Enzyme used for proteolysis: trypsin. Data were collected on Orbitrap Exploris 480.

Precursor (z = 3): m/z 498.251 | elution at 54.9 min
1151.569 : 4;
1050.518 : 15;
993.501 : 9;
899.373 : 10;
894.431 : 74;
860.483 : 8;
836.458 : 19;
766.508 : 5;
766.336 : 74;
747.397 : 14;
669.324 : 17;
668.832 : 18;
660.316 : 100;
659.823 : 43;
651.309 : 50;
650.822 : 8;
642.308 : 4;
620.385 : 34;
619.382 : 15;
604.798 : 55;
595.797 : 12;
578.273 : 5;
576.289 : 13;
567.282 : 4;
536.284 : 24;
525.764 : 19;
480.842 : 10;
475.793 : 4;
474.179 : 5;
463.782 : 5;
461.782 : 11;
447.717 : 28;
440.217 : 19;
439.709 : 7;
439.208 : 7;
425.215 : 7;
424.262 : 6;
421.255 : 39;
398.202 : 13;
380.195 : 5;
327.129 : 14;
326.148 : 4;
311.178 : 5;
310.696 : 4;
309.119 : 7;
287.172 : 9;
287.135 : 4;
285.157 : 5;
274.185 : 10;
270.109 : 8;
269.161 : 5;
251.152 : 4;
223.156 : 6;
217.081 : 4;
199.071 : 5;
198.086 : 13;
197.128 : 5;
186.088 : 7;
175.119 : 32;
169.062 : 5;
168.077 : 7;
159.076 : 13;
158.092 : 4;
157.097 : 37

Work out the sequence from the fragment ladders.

The neutral mass of the precursor (m/z 498.251, 3+) is 1491.731 Da.

Here is the y series, read from the C-terminus and starting from water plus a proton (19.018):
y1 175.119: +156.101 = R
y2 274.185: +99.066 = V
y3 421.255: +147.070 = F
y4 536.284: +115.029 = D
y5 651.309: +115.025 = D
y6 766.336: +115.027 = D
y7 894.431: +128.095 = K
y8 993.501: +99.070 = V
y9 1050.518: +57.017 = G
y10 1151.569: +101.051 = T
How far from the last y ion to MH+? 341.17 = an unread stretch

b-ion ladder, read starting at the N-terminus, from a single proton (1.007):
b 157.097: +156.090 = a gap, perhaps R, or G + V
b 285.157: +128.060 = Q

Joining the ladders at b 285.157 and y 1151.569: 57.02 = G

The steps fix [156.090]QGTGVKDDDFVR, where a mass stands for residues that they leave open.

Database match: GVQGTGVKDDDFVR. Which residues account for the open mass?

Gap 156.090 -> GV (156.090)
The whole peptide comes to 1491.732 Da, against 1491.731 measured.

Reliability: 0.99
Fragment assignments:
m/z 660.316: y12-NH3^2
m/z 894.431: y7
m/z 766.336: y6
m/z 604.798: y11^2
m/z 651.309: y5
m/z 659.823: b13^2
m/z 421.255: y3
m/z 157.097: b2
m/z 175.119: y1
m/z 447.717: y7^2
m/z 536.284: y4
m/z 525.764: y9^2
m/z 668.832: y12^2
m/z 1050.518: y9
m/z 576.289: y10^2
m/z 159.076: int GT
m/z 595.797: y11-H2O^2
m/z 274.185: y2
m/z 993.501: y8
m/z 439.709: y7-NH3^2 isotope
m/z 439.208: y7-NH3^2
m/z 186.088: int QG
m/z 425.215: b5-H2O
m/z 474.179: int KDDD
m/z 285.157: b3
m/z 158.092: y1-NH3
m/z 567.282: y10-H2O^2
m/z 1151.569: y10
m/z 287.135: int QGT